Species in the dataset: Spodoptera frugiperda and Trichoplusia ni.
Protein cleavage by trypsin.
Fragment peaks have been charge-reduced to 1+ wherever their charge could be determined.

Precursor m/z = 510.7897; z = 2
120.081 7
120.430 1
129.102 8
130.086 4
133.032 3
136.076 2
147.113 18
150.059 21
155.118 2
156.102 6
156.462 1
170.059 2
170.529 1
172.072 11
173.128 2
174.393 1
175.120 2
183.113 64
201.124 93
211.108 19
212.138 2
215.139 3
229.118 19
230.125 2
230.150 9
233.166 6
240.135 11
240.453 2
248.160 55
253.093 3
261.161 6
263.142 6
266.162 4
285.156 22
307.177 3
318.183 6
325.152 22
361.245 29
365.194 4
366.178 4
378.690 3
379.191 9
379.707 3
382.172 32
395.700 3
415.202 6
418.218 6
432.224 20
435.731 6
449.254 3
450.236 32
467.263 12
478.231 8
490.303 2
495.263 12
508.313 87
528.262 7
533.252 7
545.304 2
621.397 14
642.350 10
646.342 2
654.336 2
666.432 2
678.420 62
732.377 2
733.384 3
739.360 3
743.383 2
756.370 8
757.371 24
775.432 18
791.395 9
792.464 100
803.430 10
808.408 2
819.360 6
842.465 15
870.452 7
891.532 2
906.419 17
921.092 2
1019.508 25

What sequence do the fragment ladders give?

Precursor m/z 510.7897, charge 2+, neutral mass 1019.565 Da.

The y ions, taken from the C-terminus, build up from water plus a proton (19.018):
y1 147.113: +128.095 = K
y2 248.160: +101.047 = T
y3 361.245: +113.085 = L/I
y4 508.313: +147.068 = F
y5 621.397: +113.084 = L/I
y6 678.420: +57.023 = G
y7 792.464: +114.044 = N
y8 891.532: +99.068 = V
MH+ minus the last y ion: 129.04 = E

Match = EVNGIFITK, mass (calc.) = 1019.565 Da. The mass differences alone cannot distinguish L from I.

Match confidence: 99%
Labelled peaks: 147.113 y1; 248.160 y2; 361.245 y3; 508.313 y4; 621.397 y5; 678.420 y6; 792.464 y7; 891.532 y8; 229.118 b2; 129.102 y1-H2O; 130.086 y1-NH3; 230.150 y2-H2O; 490.303 y4-H2O; 775.432 y7-NH3; 211.108 b2-H2O; 325.152 b3-H2O; 382.172 b4-H2O; 495.263 b5-H2O; 201.124 a2; 172.072 int NG; 215.139 int IT; 233.166 int IF-CO; 261.161 int IF; 285.156 int NGI; 318.183 int GIF; 432.224 int NGIF; 120.081 imm. F